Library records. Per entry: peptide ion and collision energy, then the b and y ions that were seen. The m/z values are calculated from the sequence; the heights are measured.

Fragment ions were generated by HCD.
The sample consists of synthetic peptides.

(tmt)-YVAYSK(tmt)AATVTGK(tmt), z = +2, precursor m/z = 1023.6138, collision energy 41
376.276	58	y1
393.234	100	b1
433.297	34	y2
492.302	62	b2
534.345	44	y3
563.339	68	b3
585.850	10	b6 2+
621.368	9	b7 2+
633.413	12	y4
660.916	9	y9 2+
707.411	9	b9 2+
726.402	22	b4
734.461	16	y5
805.498	19	y6
813.434	16	b5
876.535	20	y7
1170.692	17	b6
1241.729	12	b7
1312.767	13	b8

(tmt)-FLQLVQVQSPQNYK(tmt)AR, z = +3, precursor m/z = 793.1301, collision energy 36
175.119	26	y1
246.156	5	y2
377.239	42	b1
490.323	32	b2
553.319	32	y7 2+
596.835	21	y8 2+
618.381	84	b3
660.865	16	y9 2+
710.399	16	y10 2+
731.465	100	b4
766.477	5	y4
774.428	16	y11 2+
823.962	16	y12 2+
830.534	74	b5
880.520	26	y5
944.534	16	y14 2+
958.592	53	b6
1001.076	16	y15 2+
1008.579	5	y6
1057.661	21	b7
1102.136	11	b15 2+
1105.632	74	y7
1185.719	11	b8
1192.664	47	y8
1272.751	11	b9
1320.722	42	y9
1419.791	21	y10
1547.849	16	y11
1646.918	11	y12

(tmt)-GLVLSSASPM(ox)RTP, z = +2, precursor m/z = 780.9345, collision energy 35
116.071	13	y1
217.118	11	y2
287.192	38	b1
373.219	16	y3
400.276	81	b2
499.344	100	b3
612.428	55	b4
617.308	6	y5
672.879	17	b11 2+
699.460	34	b5
704.340	5	y6
723.403	14	b12 2+
775.377	4	y7
786.492	25	b6
857.529	32	b7
862.409	6	y8
944.561	68	b8
949.441	9	y9
1062.525	8	y10
1161.593	5	y11

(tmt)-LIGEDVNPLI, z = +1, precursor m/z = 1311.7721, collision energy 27
342.239	3	y3
343.254	7	b1
456.282	2	y4
456.338	13	b2
513.360	3	b3
642.402	12	b4
757.429	43	b5
856.498	41	b6
969.525	6	y9
970.541	100	b7
1067.593	7	b8
1180.677	26	b9

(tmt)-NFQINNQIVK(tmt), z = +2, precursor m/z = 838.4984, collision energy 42
344.213	93	b1
376.276	60	y1
475.344	38	y2
491.282	60	b2
588.428	15	y3
619.340	100	b3
716.487	5	y4
732.424	22	b4
830.530	6	y5
846.467	17	b5
944.573	6	y6
960.510	18	b6
1057.657	3	y7
1088.569	12	b7
1201.653	3	b8

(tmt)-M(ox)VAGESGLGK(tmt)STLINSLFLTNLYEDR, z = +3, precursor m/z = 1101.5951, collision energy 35
175.119	100	y1
290.146	37	y2
377.206	32	b1
419.188	11	y3
476.274	13	b2
547.311	9	b3
582.252	18	y4
604.333	3	b4
695.336	13	y5
702.900	12	b10 2+
733.375	7	b5
746.416	8	b11 2+
796.940	15	b12 2+
809.379	20	y6
820.407	3	b6
853.482	20	b13 2+
877.429	3	b7
910.024	17	b14 2+
910.427	33	y7
967.045	11	b15 2+
990.513	4	b8
1010.561	13	b16 2+
1023.511	34	y8
1047.534	2	b9
1128.625	8	y17 2+
1140.637	8	b18 2+
1157.136	16	y18 2+
1170.579	50	y9
1197.179	5	b19 2+
1213.678	5	y19 2+
1242.189	16	y20 2+
1247.703	3	b20 2+
1283.663	20	y10
1285.705	18	y21 2+
1304.725	2	b21 2+
1350.226	3	y22 2+
1370.695	26	y11
1378.737	16	y23 2+
1414.256	21	y24 2+
1442.798	3	b23 2+
1463.790	16	y25 2+
1484.738	44	y12
1491.824	2	b11
1564.833	3	b25 2+
1597.822	22	y13
1710.906	10	y14
1811.954	6	y15
1898.986	7	y16

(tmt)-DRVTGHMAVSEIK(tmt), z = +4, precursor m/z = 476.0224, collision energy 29
245.184	1	y2 2+
251.153	1	b2 2+
299.170	6	b6 3+
342.850	7	b7 3+
345.197	1	b1
366.529	11	b8 3+
376.276	63	y1
379.722	2	b5 2+
399.552	2	b9 3+
428.562	3	b10 3+
448.251	100	b6 2+
489.360	35	y2
513.771	41	b7 2+
549.290	59	b8 2+
598.824	14	b9 2+
618.402	11	y3
642.340	6	b10 2+
705.434	27	y4
706.861	8	b11 2+
758.436	2	b5
804.503	4	y5
895.495	3	b6

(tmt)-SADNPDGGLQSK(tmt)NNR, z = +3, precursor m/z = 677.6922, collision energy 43
175.119	44	y1
289.162	6	y2
317.202	25	b1
380.735	2	y4 2+
388.239	18	b2
403.205	8	y3
424.251	6	y5 2+
488.280	4	y6 2+
503.266	100	b3
544.822	4	y7 2+
573.333	2	y8 2+
601.844	78	y9 2+
617.309	60	b4
659.357	3	y10 2+
707.884	16	y11 2+
714.362	5	b5
760.463	2	y4
764.905	10	y12 2+
822.419	3	y13 2+
829.389	21	b6
847.495	7	y5
857.937	2	y14 2+
886.410	4	b7
928.979	5	b14 2+
943.432	15	b8
975.553	6	y6
1056.516	4	b9
1145.659	2	y8
1202.680	7	y9
1414.760	4	y11

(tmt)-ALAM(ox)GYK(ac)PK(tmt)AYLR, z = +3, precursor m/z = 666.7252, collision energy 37
175.119	100	y1
288.203	10	y2
301.207	84	b1
414.291	66	b2
451.266	10	y3
485.328	59	b3
488.811	60	y6 2+
522.303	13	y4
573.863	19	y7 2+
632.364	8	b4
655.395	18	y8 2+
683.906	48	y9 2+
738.936	6	b9 2+
849.484	3	y12 2+
852.449	7	b6
855.986	4	b11 2+
879.561	4	y5
912.528	3	b12 2+
976.614	51	y6
1146.720	10	y7
1366.804	10	y9

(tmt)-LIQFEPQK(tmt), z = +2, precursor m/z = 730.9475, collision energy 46
343.254	100	b1
376.276	40	y1
456.338	43	b2
504.334	11	y2
584.397	42	b3
601.387	44	y3
730.430	3	y4
731.465	10	b4
860.508	5	b5
877.498	2	y5

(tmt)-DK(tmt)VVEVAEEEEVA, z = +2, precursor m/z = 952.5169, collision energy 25
189.123	2	y2
345.197	5	b1
564.855	6	b6 2+
600.374	7	b7 2+
664.895	11	b8 2+
729.416	18	b9 2+
793.938	30	b10 2+
801.523	2	b3
858.459	100	b11 2+
900.592	3	b4
907.993	57	b12 2+
1029.635	2	b5
1128.703	3	b6
1199.740	2	b7
1328.783	1	b8

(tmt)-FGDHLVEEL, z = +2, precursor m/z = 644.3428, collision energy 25
132.102	6	y1
261.145	5	y2
343.677	28	b4 2+
390.187	9	y3
400.219	55	b5 2+
449.753	47	b6 2+
489.255	4	y4
514.274	78	b7 2+
549.287	8	b3
578.795	100	b8 2+
602.340	2	y5
686.346	19	b4
739.398	1	y6
799.430	18	b5
898.498	20	b6
1027.541	4	b7